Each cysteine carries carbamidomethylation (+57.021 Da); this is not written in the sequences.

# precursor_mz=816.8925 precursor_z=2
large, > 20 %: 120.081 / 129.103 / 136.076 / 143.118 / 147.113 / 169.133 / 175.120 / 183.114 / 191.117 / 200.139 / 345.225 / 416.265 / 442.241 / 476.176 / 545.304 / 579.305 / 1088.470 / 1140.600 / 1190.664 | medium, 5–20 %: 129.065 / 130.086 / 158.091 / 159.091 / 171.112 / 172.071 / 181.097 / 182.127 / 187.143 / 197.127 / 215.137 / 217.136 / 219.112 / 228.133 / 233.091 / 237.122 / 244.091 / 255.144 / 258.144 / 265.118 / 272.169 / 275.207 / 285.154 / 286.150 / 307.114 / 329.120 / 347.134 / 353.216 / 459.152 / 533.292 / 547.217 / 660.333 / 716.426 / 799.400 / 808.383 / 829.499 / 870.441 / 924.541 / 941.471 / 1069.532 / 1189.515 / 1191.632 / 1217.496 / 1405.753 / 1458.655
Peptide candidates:
* (fo)-FGNEAQAARDELQR: likely, 80%
* none of these: long shot, 20%
Neutral mass: 1631.770 Da
Peak annotations:
  175.120 y1
  416.265 y3
  545.304 y4
  660.333 y5
  579.305 y10^2
  233.091 b2
  347.134 b3
  476.176 b4
  547.217 b5
  1088.470 b10
  1217.496 b11
  1458.655 b13
  158.091 y1-NH3
  286.150 y2-NH3
  799.400 y6-NH3
  870.441 y7-NH3
  941.471 y8-NH3
  1069.532 y9-NH3
  329.120 b3-H2O
  459.152 b4-NH3
  1189.515 a11
  808.383 precursor-NH3^2
  120.081 F immonium

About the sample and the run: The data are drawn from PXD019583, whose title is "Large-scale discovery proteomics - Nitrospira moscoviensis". The sample is from Nitrospira moscoviensis. Digestion protease: trypsin. Data were collected on Q Exactive.